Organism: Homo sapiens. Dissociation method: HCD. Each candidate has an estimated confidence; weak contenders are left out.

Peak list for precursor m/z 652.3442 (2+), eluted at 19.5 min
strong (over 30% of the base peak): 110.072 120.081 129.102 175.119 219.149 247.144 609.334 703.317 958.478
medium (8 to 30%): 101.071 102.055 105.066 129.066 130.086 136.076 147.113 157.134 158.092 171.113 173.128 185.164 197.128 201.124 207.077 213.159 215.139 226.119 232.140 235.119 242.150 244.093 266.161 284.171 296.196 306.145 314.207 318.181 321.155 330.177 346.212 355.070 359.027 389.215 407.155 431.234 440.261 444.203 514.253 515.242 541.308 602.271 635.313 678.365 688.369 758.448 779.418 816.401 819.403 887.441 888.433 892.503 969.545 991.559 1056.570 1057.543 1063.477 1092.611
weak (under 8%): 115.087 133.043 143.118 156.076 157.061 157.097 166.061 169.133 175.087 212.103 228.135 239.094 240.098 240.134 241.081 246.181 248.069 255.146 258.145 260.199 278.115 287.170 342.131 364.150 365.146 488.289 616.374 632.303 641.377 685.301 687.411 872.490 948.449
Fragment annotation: {"y1 +K": 147.113, "y2 +H": 284.171, "y3 +C(cam)": 444.203, "y4 +A": 515.242, "y5 +S": 602.271, "y6 +T": 703.317, "y7 +I": 816.401, "y8 +A": 887.441, "y9 +A": 958.478, "y10 +V": 1057.543, "b2 +VF": 247.144, "b3 +V": 346.212, "b5 +AA": 488.289, "y1-H2O": 129.102, "y1-NH3": 130.086, "y2-H2O": 266.161, "y6-H2O": 685.301, "a2": 219.149, "VAA internal": 242.150, "FVA internal": 318.181, "FVAA internal": 389.215, "imm. H": 110.072, "imm. F": 120.081, "imm. C(cam)": 133.043}
Best candidate: VFVAAITSAC(cam)HK - high
Mods: carbamidomethylation on C10 | Chemical formula: C58H94N16O16S | Calculated monoisotopic mass: 1302.6754 Da | Protein match: Protein S100-P (S100P, P25815) | Order taken from the database: V1-F2